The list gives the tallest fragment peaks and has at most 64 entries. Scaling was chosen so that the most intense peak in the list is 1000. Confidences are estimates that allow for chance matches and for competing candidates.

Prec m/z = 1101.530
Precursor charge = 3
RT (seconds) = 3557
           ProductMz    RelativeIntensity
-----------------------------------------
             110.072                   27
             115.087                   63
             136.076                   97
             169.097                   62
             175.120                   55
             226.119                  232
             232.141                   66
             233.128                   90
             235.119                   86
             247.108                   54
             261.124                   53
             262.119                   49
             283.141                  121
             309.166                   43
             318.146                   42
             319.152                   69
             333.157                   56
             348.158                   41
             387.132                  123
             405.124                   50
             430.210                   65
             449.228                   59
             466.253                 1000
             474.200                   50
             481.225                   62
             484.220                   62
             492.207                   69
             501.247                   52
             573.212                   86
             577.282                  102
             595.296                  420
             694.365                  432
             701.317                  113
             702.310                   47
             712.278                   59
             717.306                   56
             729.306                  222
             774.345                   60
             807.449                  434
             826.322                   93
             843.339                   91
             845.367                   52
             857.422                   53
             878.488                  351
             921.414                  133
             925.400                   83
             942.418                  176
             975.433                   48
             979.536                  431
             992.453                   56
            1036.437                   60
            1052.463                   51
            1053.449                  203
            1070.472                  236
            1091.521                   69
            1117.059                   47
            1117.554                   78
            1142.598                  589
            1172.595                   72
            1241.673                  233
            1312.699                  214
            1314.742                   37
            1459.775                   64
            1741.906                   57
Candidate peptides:
* PQ[Deamidated]C[Carbamidomethyl]WGVNVQPYSGSPANFAVYTALVEPHGR (99%)
Formula: C149H216N40O44S | Calculated mass: 3301.5615 Da | Backbone bonds with an ion: 18 of 29 | Neutral mass: 3301.568 Da | Residues the ladder does not order: P1-C3, G5-V6, N7-V8, P10-S14, P15-N17, P27-H28
Marked peaks:
175.120  y1
232.141  y2
466.253  y4
595.296  y5
694.365  y6
807.449  y7
878.488  y8
979.536  y9
1142.598  y10
1241.673  y11
1312.699  y12
1459.775  y13
1741.906  y16
1117.059  y21²⁺
387.132  b3
573.212  b4
729.306  b6
942.418  b8
1070.472  b9
449.228  y4-NH3
577.282  y5-H2O
712.278  b6-NH3
826.322  b7-NH3
1052.463  b9-H2O
1053.449  b9-NH3
169.097  int(PA)
226.119  int(QP)
233.128  int(PY-CO)
235.119  int(PH)
261.124  int(PY)
262.119  int(NF)
283.141  int(PAN)
333.157  int(ANF)
348.158  int(PYS)
430.210  int(PANF)
492.207  int(PYSGS)
501.247  int(PANFA)
110.072  imm(H)
136.076  imm(Y)
1117.554  y21²⁺ iso1

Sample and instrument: This one is from Homo sapiens. The technique used to fragment the peptides was HCD.